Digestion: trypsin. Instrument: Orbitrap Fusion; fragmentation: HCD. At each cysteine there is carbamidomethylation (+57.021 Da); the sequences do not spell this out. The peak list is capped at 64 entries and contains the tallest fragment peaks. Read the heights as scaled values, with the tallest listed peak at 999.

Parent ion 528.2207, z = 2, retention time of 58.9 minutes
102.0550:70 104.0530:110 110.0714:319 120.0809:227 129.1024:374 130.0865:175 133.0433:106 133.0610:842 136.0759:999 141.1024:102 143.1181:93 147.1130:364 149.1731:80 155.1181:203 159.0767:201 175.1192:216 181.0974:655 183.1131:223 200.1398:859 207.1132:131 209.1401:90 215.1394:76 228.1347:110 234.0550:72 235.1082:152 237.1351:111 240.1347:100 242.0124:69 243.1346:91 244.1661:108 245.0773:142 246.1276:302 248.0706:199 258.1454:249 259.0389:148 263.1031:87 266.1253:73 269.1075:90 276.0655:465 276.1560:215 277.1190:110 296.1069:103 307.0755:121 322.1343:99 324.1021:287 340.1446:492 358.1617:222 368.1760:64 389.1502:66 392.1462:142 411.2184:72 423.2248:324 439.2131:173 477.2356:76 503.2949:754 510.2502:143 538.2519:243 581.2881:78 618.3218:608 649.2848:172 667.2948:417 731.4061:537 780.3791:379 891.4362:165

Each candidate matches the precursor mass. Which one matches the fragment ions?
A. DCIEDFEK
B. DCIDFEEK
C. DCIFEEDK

Chosen: A (DCIEDFEK). The counts of b and y ions that match are 8 for A, 6 for B and 5 for C.

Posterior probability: 99%
What each peak is: Imm-E = 102.0550 | Imm-F = 120.0809 | y_1-18 = 129.1024 | y_1-17 = 130.0865 | Imm-C(cam) = 133.0433 | y_1 = 147.1130 | a_2 = 248.0706 | y_2-18 = 258.1454 | b_2 = 276.0655 | y_2 = 276.1560 | int IED = 358.1617 | b_3 = 389.1502 | int EDF = 392.1462 | y_3 = 423.2248 | y_4 = 538.2519 | y_5-18 = 649.2848 | y_5 = 667.2948 | y_6 = 780.3791